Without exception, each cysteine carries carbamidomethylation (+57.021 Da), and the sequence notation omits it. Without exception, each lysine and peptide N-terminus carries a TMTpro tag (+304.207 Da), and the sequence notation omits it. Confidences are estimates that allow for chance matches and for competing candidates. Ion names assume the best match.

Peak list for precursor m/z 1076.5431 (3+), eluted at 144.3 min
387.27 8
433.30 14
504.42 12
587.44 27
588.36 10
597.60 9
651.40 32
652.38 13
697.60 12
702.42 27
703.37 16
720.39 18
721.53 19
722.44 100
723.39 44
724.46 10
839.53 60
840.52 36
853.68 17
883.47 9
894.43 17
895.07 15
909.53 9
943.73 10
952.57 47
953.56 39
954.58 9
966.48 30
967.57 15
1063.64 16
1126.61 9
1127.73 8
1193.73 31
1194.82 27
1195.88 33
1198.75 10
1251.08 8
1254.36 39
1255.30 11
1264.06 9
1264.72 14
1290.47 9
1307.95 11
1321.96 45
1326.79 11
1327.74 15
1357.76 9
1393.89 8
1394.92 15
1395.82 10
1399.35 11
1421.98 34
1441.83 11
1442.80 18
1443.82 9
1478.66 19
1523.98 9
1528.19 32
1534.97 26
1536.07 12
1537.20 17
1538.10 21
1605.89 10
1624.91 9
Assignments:
387.27  y3
433.30  b1
504.42  b2
587.44  y5
588.36  y5 isotope
597.60  y10^2
651.40  b3
652.38  b3 isotope
697.60  y12^2
702.42  y6
703.37  y6 isotope
721.53  b10^2
722.44  b4
723.39  b4 isotope
839.53  y7
840.52  y7 isotope
853.68  b12^2
894.43  y15^2
952.57  y8
966.48  b6
967.57  b6 isotope
1063.64  y9-NH3
1126.61  b7
1193.73  y10
1194.82  y10 isotope
1264.06  b19^2
1326.79  b9
1393.89  y12
1441.83  b10
1605.89  y14-H2O
Ranking:
1. QAFAPFCAEDYTESLLQLHDAEIVR	high, 99%
Mods: only the fixed ones; Chemical formula: C138[13C]7H220N34[15N]2O45S; Share of listed intensity explained: 55%; Bond coverage: 16 of 24; Source protein: Protein regulator of cytokinesis 1 (PRC1, O43663); Location: 316-340; Measured neutral mass: 3226.607 Da

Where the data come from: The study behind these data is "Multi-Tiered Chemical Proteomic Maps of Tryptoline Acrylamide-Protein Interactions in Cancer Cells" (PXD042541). The sample originates from Homo sapiens. The sample: strain: Ramos; material: cells. Digestion enzyme: trypsin. The data were collected using CID fragmentation. MS2 resolution: low (0.5 m/z tolerance).